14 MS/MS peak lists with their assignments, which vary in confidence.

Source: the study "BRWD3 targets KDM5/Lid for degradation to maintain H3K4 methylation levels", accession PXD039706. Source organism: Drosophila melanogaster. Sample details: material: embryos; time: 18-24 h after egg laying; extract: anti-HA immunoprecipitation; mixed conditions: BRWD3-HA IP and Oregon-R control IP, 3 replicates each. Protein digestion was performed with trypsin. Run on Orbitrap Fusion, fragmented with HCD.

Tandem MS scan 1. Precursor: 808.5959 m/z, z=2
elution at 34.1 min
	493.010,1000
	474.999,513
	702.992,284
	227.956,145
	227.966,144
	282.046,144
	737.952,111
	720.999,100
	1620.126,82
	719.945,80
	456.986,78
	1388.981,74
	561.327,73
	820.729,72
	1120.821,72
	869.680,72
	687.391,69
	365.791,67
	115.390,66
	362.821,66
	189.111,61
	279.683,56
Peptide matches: none found
Observed mass: 1615.177 Da

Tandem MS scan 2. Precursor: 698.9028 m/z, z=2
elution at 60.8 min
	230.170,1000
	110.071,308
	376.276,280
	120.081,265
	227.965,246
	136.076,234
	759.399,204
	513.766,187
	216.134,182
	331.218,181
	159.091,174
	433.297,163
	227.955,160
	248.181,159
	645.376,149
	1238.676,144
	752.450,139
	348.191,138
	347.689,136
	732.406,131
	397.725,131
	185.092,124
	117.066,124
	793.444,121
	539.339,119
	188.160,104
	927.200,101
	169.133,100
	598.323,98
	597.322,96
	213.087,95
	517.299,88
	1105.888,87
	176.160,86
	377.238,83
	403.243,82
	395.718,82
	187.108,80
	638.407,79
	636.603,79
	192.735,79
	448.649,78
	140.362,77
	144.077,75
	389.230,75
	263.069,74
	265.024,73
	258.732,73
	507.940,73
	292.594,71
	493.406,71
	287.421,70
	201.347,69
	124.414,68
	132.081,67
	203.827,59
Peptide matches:
1. (tmt)-TWQNVYK(tmt) [90%]
Modified residues: a TMT 6/10/11-plex tag on the N-terminus and a TMT 6/10/11-plex tag on K7
Precursor mass error: -0.4 ppm
Observed mass: 1395.791 Da
Assigned peaks:
136.08,Y immonium
159.09,W immonium
230.17,whole tag
331.22,b1
376.28,y1
517.30,b2
539.34,y2
638.41,y3
752.45,y4
759.40,b4

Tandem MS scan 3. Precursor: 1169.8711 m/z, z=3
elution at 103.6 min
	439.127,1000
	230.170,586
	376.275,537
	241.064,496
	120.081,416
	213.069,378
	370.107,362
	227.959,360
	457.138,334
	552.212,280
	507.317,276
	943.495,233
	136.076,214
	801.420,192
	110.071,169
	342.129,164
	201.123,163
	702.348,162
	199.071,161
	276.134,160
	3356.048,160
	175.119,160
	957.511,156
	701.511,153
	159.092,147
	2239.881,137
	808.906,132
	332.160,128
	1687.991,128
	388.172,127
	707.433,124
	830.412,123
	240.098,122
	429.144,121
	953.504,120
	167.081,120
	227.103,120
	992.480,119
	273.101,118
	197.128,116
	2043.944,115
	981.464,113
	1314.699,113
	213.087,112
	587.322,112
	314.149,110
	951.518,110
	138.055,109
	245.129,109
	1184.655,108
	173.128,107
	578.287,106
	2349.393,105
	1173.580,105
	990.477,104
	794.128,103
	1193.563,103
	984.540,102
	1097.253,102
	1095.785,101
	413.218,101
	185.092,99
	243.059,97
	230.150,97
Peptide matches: none found
Observed mass: 3506.591 Da

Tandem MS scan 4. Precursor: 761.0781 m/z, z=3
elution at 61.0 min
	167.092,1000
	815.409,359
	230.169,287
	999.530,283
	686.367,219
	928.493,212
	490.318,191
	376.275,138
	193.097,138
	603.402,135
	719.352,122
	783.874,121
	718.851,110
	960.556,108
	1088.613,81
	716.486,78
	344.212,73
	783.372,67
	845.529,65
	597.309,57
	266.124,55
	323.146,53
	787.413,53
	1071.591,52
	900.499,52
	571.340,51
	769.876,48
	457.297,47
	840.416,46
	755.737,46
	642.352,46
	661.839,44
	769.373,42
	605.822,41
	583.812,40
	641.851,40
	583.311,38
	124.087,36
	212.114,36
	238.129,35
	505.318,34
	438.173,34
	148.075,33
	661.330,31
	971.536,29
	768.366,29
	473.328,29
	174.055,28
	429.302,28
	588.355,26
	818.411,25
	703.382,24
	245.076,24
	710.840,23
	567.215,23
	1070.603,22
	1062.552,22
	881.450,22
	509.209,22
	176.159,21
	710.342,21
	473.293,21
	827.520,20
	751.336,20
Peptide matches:
1. (tmt)-GMGMINNLFNDEAIRK(tmt) [70%]
Observed mass: 2280.212 Da
Assigned peaks:
230.17,whole tag
376.28,y1
716.49,y4
815.41,b6-H2O
827.52,y5-H2O
845.53,y5
960.56,y6

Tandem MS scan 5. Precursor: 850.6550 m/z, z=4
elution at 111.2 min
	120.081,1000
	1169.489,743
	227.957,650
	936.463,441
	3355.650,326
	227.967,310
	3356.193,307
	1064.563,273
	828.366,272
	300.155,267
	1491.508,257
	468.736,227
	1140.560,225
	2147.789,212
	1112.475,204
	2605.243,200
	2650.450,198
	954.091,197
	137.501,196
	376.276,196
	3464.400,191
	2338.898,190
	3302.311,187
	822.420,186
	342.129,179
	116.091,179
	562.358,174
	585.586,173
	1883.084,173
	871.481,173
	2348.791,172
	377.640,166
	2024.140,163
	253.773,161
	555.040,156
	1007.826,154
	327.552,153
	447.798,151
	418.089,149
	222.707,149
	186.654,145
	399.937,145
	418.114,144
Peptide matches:
1. (tmt)-FTETNNFGFVALDIMSTLPEDAGTYTC(cam)R [60%]
Observed mass: 3398.591 Da
Assigned peaks:
120.08,F immonium
300.16,int ALD
342.13,int PED
822.42,b5
828.37,y7
936.46,b6
1140.56,b8
1169.49,y10

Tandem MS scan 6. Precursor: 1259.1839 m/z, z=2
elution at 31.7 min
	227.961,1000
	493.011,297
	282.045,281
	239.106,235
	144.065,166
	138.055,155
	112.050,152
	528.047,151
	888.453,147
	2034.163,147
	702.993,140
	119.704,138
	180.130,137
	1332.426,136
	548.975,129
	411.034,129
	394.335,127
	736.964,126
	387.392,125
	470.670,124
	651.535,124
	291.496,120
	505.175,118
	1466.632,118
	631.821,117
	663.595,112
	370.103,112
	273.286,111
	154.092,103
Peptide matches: not identified
Observed mass: 2516.353 Da

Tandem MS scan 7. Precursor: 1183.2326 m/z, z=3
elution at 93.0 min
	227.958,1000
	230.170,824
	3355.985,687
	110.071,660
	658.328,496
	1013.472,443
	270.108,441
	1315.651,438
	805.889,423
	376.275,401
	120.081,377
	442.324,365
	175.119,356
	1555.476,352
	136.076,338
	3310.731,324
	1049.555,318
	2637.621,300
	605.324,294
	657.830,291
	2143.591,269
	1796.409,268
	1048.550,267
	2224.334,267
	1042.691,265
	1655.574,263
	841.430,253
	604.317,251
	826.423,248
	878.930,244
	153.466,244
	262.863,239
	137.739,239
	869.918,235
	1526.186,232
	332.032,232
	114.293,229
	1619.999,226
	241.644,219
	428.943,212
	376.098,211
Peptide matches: not identified
Observed mass: 3546.676 Da

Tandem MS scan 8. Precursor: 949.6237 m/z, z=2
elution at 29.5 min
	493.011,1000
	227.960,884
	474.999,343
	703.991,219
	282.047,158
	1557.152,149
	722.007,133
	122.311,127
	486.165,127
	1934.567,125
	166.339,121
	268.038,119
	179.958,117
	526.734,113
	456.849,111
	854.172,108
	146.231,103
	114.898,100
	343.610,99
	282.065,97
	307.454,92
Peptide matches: none found
Observed mass: 1897.233 Da

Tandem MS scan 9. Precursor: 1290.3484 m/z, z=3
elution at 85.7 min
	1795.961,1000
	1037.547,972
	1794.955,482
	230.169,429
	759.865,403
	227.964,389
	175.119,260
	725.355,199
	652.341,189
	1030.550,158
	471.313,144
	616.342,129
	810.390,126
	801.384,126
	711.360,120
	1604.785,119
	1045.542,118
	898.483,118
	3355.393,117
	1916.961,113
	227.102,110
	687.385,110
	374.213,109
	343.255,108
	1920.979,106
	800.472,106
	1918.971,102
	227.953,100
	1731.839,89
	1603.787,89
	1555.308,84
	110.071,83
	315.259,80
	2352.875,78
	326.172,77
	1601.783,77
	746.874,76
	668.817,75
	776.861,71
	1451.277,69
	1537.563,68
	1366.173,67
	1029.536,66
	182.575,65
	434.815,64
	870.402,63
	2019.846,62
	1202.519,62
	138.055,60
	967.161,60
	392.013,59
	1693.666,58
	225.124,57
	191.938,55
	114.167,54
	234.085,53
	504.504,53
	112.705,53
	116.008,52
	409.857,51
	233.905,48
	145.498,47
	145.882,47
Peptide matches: not identified
Observed mass: 3868.023 Da

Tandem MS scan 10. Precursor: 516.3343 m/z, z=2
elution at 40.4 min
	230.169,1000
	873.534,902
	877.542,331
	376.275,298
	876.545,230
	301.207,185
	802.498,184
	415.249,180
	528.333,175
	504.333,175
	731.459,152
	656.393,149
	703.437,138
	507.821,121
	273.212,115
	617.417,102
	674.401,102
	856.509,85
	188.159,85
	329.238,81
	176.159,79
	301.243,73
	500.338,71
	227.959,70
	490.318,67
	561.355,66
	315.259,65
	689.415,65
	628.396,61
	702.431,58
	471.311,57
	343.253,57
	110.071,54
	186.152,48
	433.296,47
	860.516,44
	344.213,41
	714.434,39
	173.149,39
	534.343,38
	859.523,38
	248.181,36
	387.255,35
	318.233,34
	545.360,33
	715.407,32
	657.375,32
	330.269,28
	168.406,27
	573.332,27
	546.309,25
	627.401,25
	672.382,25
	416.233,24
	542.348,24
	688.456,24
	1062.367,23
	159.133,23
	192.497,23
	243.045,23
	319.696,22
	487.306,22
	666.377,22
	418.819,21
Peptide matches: no peptide assigned
Observed mass: 1030.654 Da

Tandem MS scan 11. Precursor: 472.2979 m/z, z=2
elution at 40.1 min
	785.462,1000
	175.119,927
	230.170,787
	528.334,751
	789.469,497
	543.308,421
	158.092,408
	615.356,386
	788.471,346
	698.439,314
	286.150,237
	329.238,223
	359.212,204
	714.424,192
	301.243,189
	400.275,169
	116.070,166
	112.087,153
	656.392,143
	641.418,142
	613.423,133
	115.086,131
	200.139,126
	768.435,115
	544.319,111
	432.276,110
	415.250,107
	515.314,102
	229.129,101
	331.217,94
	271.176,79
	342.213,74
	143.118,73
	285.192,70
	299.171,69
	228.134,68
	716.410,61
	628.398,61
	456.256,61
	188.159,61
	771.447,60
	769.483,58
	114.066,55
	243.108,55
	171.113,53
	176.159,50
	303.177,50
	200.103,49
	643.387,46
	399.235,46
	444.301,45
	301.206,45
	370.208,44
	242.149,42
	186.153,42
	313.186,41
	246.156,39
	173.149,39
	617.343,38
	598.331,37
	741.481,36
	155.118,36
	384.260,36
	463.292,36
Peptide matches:
1. (tmt)-VAAGIGAR [80%]
Observed mass: 942.581 Da
Assigned peaks:
112.09,R-NH3 immonium
143.12,int GI-CO
158.09,y1-NH3
171.11,int GI
175.12,y1
200.10,int AAG
228.13,int GIG
229.13,y2-NH3
230.17,whole tag
242.15,int AGI
246.16,y2
286.15,y3-NH3
299.17,int AGIG
301.24,a1
303.18,y3
313.19,int AAGI
329.24,b1
399.24,y4-NH3
400.28,b2
456.26,y5-NH3
463.29,prec-H2O²⁺
528.33,b4
544.32,y6
598.33,y7-NH3
613.42,a5
615.36,y7
641.42,b5
698.44,b6
741.48,a7
769.48,b7

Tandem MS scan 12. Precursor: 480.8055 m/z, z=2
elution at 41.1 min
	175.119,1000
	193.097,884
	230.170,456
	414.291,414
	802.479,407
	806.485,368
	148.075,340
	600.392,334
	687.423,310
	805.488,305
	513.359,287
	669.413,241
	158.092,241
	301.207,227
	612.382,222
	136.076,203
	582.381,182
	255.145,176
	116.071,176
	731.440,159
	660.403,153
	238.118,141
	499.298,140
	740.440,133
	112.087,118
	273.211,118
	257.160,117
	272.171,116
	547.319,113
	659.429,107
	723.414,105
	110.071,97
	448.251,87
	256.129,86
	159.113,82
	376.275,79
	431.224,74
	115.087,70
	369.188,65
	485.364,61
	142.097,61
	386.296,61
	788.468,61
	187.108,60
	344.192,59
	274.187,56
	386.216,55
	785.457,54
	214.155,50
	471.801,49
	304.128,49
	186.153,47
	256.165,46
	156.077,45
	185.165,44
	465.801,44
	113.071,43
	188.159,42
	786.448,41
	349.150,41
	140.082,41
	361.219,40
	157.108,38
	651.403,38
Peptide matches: unassigned
Observed mass: 959.596 Da

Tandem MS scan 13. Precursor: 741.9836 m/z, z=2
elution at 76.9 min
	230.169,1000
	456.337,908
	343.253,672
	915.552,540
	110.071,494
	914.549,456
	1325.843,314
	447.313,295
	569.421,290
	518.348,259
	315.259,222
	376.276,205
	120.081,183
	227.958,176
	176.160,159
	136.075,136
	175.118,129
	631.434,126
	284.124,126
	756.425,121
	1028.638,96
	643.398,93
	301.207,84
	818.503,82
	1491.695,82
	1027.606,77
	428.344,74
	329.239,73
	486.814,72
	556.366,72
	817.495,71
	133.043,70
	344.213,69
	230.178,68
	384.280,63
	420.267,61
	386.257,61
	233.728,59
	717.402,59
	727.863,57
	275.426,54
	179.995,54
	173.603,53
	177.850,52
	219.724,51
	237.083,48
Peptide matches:
1. (tmt)-ILLLQSNLIAR [45%]
Observed mass: 1481.953 Da
Assigned peaks:
175.12,y1
230.17,whole tag
315.26,a1
343.25,b1
428.34,a2
456.34,b2
569.42,b3

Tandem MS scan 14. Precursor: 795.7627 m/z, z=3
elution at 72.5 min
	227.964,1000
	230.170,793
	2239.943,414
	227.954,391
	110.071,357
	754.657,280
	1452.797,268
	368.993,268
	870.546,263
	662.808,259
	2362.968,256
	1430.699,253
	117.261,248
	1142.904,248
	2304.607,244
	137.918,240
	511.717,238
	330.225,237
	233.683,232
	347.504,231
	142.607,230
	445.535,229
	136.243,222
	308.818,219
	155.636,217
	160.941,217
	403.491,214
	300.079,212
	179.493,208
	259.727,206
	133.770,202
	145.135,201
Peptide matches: unassigned
Observed mass: 2384.266 Da